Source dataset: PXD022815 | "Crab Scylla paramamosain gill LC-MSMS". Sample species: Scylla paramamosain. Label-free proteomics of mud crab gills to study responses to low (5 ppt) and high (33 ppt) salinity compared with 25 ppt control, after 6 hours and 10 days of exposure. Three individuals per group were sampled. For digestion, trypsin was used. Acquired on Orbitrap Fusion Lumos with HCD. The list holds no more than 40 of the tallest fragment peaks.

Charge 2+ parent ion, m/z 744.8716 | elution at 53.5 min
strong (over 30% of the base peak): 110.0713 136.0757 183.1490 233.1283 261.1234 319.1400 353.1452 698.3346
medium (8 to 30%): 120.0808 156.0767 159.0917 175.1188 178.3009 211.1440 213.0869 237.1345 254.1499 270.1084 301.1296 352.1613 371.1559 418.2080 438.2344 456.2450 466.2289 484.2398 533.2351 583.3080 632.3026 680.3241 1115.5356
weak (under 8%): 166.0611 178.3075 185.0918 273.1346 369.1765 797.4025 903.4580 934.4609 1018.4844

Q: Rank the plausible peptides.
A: YPLPDGTIVDVHY
Match confidence: very high

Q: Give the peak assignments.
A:
  110.0713 immonium H
  136.0757 immonium Y
  183.1490 int. PL-CO
  185.0918 int. PD-CO
  211.1440 int. PL
  213.0869 int. PD
  233.1283 a2
  237.1345 int. VH
  261.1234 b2
  270.1084 int. PDG
  301.1296 y2-H2O
  319.1400 y2
  352.1613 int. DVH
  371.1559 int. PDGT
  418.2080 y3
  484.2398 int. PDGTI
  533.2351 y4
  583.3080 int. PDGTIV
  632.3026 y5
  903.4580 y8
  1018.4844 y9
  1115.5356 y10

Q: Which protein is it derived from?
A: Uncharacterized protein (O3P69_013893, A0AAW0SRN3), residues 89 to 101.